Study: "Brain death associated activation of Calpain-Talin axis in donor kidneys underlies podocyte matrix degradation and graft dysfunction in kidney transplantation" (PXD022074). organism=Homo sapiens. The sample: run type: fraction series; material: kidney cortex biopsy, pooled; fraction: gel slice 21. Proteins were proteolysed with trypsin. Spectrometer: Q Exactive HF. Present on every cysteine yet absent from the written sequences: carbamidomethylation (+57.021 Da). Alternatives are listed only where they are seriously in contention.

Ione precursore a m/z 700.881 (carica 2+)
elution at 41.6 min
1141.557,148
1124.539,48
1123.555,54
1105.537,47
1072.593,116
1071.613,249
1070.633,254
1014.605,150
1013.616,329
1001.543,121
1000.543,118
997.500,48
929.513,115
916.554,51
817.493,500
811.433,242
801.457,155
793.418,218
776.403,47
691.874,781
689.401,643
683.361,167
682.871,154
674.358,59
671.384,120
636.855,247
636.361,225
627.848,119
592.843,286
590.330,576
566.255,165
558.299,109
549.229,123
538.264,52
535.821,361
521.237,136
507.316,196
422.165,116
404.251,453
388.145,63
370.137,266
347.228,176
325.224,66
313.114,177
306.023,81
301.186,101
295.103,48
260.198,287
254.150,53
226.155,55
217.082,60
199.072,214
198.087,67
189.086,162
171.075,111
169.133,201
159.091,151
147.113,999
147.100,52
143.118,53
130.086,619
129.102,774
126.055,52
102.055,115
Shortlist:
#1 ESNGPVKVWGSIK [0.99]
Modified residues: none; Formula: C63H101N17O19; Theoretical neutral mass: 1399.7460 Da; Explained intensity: 76%; Backbone bonds with an ion: 12 of 12; Neutral mass: 1399.747 Da
What each peak is:
102.055,a1
129.102,y1-H2O
130.086,y1-NH3
147.113,y1
159.091,W immonium
189.086,a2
199.072,b2-H2O
217.082,b2
254.150,internal-GPV
260.198,y2
313.114,b3-H2O
325.224,internal-PVK
347.228,y3
370.137,b4-H2O
388.145,b4
404.251,y4
507.316,y9++
535.821,y10++
566.255,b6-H2O
590.330,y5
592.843,y11++
627.848,y12-NH3++
636.361,y12++
671.384,y6-H2O
689.401,y6
691.874,parent-H2O++
793.418,b8-H2O
811.433,b8
817.493,y7
916.554,y8
997.500,b9
1013.616,y9
1070.633,y10
1123.555,b11-H2O
1124.539,b11-NH3
1141.557,b11